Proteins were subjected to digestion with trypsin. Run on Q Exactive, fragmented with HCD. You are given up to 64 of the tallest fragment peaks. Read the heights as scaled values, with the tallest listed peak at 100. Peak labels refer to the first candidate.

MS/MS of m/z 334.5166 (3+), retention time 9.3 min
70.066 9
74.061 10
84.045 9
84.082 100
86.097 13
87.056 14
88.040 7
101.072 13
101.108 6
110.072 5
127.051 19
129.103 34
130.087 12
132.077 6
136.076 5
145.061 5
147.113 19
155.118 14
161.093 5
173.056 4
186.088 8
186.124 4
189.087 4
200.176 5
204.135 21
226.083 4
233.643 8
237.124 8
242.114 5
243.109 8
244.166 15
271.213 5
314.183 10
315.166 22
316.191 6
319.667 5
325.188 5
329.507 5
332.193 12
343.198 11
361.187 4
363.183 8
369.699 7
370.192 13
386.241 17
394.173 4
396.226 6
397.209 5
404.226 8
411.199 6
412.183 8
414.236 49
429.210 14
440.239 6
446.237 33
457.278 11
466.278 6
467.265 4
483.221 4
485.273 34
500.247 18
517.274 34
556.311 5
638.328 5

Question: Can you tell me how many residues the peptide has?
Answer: Residue count: 10.

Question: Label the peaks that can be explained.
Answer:
y1 +K 147.113
y1 2+ 74.061
y2 +G 204.135
y3 +Q 332.193
y4 +N 446.237
y5 +A 517.274
b3 +KVD 343.198
b4 +A 414.236
b5 +A 485.273
b6 +A 556.311
y1-H2O 129.103
y1-NH3 130.087
y2-H2O 186.124
y3-H2O 314.183
y3-NH3 315.166
y4-NH3 429.210
y5-NH3 500.247
b3-H2O 325.188
b4-H2O 396.226
b4-NH3 397.209
b5-H2O 467.265
a1 101.108
a2 200.176
a4 386.241
a5 457.278
internal-AN 186.088
internal-NQ 243.109
immonium Q-NH3 84.045
immonium K-NH3 84.082
immonium N 87.056
immonium D 88.040
immonium Q 101.072

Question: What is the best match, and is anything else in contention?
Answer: KVDAAANQGK
Confidence: 99%

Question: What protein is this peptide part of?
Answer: Ribosome-binding protein 1 (Rrbp1, Q99PL5), residues 792 to 801.

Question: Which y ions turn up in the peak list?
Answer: y1, y2, y3, y4 and y5.

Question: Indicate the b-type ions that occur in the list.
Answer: b3, b4, b5 and b6.

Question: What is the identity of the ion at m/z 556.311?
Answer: m/z 556.311 represents b6, namely the first 6 residues (KVDAAA), charge 1+.